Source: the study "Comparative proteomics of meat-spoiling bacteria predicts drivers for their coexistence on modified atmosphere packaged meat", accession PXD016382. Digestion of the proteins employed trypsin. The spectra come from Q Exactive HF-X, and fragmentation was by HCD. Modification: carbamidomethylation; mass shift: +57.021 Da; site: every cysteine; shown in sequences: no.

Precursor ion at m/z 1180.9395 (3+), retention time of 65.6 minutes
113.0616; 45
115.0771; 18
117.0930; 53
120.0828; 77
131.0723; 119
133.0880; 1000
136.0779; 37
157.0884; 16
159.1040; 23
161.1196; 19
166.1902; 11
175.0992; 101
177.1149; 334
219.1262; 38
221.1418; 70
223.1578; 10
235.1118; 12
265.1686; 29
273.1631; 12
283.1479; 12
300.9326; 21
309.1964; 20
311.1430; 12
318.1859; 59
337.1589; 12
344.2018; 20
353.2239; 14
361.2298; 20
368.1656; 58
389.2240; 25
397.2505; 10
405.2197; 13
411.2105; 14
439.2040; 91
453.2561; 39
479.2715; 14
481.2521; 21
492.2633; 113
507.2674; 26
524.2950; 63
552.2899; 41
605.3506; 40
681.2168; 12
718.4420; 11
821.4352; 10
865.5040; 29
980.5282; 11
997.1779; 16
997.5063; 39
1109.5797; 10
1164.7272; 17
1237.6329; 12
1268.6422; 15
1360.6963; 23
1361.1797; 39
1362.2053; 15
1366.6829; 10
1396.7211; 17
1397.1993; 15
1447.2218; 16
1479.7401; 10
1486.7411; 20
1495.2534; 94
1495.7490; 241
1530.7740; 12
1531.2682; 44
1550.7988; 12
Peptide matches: {"LGFYAPTAGQEASQLATHFALEQEDFILPGYR": "90%"}
Modified residues: none
Elemental formula: C163H238N40O49
Calculated mass: 3539.7361 Da
Precursor mass error: +17.1 ppm
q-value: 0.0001
Source protein: Pyruvate dehydrogenase E1 component subunit alpha (pdhA, A0A1D2LH44)
Order not shown by the fragments: L1-F3, P6-A8, G9-F19, A20-L21, P29-R32
Marked peaks:
120.0828: Imm-F
136.0779: Imm-Y
318.1859: b3+
453.2561: a4+
481.2521: b4+
492.2633: y4+
524.2950: a5+
552.2899: b5+
605.3506: y5+
718.4420: y6+
821.4352: b8+
865.5040: y7+
980.5282: y8+
1109.5797: y9+
1237.6329: y10+
1360.6963: y24++
1366.6829: y11+
1486.7411: y27-NH3++
1495.2534: y27++
1495.7490: y27++ iso1
1530.7740: y28++
1550.7988: y13+